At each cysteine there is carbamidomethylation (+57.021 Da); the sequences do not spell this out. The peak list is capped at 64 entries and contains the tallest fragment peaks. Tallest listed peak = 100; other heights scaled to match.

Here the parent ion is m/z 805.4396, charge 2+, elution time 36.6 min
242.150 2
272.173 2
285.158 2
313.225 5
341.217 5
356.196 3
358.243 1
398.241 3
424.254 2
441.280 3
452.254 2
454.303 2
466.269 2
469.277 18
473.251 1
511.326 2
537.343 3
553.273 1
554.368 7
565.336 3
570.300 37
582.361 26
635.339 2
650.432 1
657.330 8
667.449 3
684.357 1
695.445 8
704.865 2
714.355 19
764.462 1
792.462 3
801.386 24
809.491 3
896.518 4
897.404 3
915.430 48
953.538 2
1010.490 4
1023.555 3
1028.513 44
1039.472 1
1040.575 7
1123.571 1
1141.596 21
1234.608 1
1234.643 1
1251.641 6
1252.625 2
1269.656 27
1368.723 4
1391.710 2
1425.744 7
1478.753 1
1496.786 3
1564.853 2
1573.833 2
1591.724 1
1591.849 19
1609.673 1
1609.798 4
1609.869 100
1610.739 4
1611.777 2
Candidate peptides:
1) LAGVQILNSGSPGGSPR (almost certain, 99%)
Molecular formula: C68H116N22O23 | Bonds covered: 13 of 16 | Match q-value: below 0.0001 | Organism: Chryseobacterium nematophagum | Neutral mass: 1608.865 Da | Order not shown by the fragments: G13-S15, P16-R17
Ion assignments: 242.150 [b(3)]; 272.173 [y(2)]; 285.158 [internal GVQ]; 313.225 [a(4)]; 341.217 [b(4)]; 356.196 [internal AGVQ]; 398.241 [internal GVQI]; 441.280 [a(5)]; 452.254 [b(5)-NH3]; 454.303 [internal VQIL]; 469.277 [b(5)]; 473.251 [y(5)]; 553.273 [y(6)-NH3]; 554.368 [a(6)]; 565.336 [b(6)-NH3]; 570.300 [y(6)]; 582.361 [b(6)]; 657.330 [y(7)]; 667.449 [a(7)]; 695.445 [b(7)]; 704.865 [y(15)-NH3++]; 714.355 [y(8)]; 792.462 [b(8)-NH3]; 801.386 [y(9)]; 809.491 [b(8)]; 896.518 [b(9)]; 915.430 [y(10)]; 953.538 [b(10)]; 1023.555 [b(11)-NH3]; 1028.513 [y(11)]; 1040.575 [b(11)]; 1141.596 [y(12)]; 1234.643 [b(14)-NH3]; 1251.641 [y(13)-H2O]; 1252.625 [y(13)-NH3]; 1269.656 [y(13)]; 1368.723 [y(14)]; 1425.744 [y(15)]; 1496.786 [y(16)]; 1609.869 [parent]

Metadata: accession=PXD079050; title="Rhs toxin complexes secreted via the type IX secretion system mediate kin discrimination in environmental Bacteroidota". Origin (species): Chryseobacterium nematophagum. Experimental condition: material: culture supernatant (secreted proteins); time: overnight culture; extract: TCA precipitation. The protein sample was treated with trypsin for digestion. What were the spectra measured on? timsTOF HT.